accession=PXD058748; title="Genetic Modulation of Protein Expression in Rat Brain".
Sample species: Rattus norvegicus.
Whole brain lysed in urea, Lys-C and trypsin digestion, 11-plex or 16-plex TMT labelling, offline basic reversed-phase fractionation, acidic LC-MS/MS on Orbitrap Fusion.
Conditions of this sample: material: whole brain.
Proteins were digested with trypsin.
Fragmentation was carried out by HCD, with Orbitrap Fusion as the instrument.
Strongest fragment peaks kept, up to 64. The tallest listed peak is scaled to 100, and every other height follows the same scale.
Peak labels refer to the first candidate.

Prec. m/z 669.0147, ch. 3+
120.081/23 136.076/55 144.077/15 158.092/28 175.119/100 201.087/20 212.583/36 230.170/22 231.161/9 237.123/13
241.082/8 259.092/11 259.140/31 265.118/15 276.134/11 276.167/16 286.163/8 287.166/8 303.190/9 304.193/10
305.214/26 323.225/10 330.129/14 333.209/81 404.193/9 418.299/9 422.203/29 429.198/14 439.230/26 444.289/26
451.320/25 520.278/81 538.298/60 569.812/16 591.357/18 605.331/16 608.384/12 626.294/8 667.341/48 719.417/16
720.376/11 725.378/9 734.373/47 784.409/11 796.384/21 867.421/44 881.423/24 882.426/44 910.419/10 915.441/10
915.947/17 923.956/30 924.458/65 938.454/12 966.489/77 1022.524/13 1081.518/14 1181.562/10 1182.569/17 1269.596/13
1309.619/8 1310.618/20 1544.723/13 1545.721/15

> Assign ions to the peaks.
175.119 = y1, 276.167 = y2, 439.230 = y3, 538.298 = y4, 667.341 = y5, 796.384 = y6, 867.421 = y7, 966.489 = y8, 1081.518 = y9, 1182.569 = y10, 1269.596 = y11, 1544.723 = y13, 231.161 = b1(2+), 608.384 = b2, 520.278 = b6(2+), 569.812 = b7(2+), 605.331 = b8(2+), 734.373 = b10(2+), 158.092 = y1-NH3, 259.140 = y2-NH3, 422.203 = y3-NH3, 626.294 = y11-H2O(2+), 591.357 = b2-NH3, 719.417 = b3-NH3, 1022.524 = b6-NH3, 201.087 = int. AE, 237.123 = int. YT-CO, 241.082 = int. EE-H2O, 259.092 = int. EE, 265.118 = int. YT, 276.134 = int. FQ, 330.129 = int. AEE, 429.198 = int. VAEE, 120.081 = F immonium, 136.076 = Y immonium, 305.214 = intact tag, 1545.721 = y13 iso1

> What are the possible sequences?
[TMTpro]-RFQSTDVAEEVYTR (high)

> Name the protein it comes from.
Guanine deaminase (Gda, Q9WTT6), residues 113 to 126.

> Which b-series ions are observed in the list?
b1, b2, b6, b7, b8 and b10.

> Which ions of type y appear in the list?
y1, y2, y3, y4, y5, y6, y7, y8, y9, y10, y11 and y13.